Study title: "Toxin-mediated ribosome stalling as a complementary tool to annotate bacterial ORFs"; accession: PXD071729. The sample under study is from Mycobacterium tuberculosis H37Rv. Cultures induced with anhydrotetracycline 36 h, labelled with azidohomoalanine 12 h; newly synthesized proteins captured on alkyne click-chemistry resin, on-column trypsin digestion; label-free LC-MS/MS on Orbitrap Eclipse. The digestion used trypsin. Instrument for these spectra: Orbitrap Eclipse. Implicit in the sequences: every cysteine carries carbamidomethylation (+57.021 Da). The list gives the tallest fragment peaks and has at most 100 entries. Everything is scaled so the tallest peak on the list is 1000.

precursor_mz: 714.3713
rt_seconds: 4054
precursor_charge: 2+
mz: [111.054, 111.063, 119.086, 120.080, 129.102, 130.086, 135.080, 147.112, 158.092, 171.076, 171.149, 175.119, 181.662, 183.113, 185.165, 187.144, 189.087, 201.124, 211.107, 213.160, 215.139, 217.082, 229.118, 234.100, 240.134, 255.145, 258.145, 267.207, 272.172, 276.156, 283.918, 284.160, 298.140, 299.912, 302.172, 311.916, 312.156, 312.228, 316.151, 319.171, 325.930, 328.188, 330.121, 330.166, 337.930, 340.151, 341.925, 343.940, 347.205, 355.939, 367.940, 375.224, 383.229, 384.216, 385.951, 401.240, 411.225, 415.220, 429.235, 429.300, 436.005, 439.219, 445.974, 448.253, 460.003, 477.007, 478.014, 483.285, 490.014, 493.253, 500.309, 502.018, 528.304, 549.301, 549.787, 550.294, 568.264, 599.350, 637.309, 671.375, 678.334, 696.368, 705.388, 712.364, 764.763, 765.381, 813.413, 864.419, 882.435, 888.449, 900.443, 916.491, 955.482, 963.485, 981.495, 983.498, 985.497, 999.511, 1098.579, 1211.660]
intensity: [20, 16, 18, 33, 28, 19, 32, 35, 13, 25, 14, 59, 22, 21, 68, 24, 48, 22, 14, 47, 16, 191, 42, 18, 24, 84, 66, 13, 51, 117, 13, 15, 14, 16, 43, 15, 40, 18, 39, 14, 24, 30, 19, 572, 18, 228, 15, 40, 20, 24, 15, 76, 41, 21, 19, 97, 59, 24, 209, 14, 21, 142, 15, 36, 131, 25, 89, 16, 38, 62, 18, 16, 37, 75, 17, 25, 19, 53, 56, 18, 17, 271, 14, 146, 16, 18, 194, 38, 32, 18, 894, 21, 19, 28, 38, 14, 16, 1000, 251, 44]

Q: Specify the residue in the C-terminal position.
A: Arginine, i.e. R.

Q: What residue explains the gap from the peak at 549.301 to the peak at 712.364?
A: A residue mass of 163.063, that of tyrosine (Y), matches the observed gap of 163.063.

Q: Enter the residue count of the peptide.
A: It contains 13 residues.

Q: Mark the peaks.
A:
- y1-NH3, 158.09
- y1, 175.12
- int. LV-CO, 185.17
- a2, 189.09
- int. DL-CO, 201.12
- int. LV, 213.16
- b2, 217.08
- int. DL, 229.12
- a3, 302.17
- b3-H2O, 312.16
- int. LVV, 312.23
- int. DLV, 328.19
- b3, 330.17
- y3, 347.21
- a4, 401.24
- b4-H2O, 411.23
- b4, 429.24
- y4, 448.25
- a5, 500.31
- b5, 528.30
- y5, 549.30
- y10++, 549.79
- y6, 712.36
- y7, 813.41
- y8-H2O, 882.44
- y8, 900.44
- y9-H2O, 981.50
- y9, 999.51
- y10, 1098.58
- y11, 1211.66

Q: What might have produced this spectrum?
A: TDLVVSTYTTATR
Probability correct: 99%

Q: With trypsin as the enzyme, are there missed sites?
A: None present.

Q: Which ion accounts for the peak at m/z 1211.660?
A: Assignment for m/z 1211.660: y11, i.e. the last 11 residues (LVVSTYTTATR), charge 1+.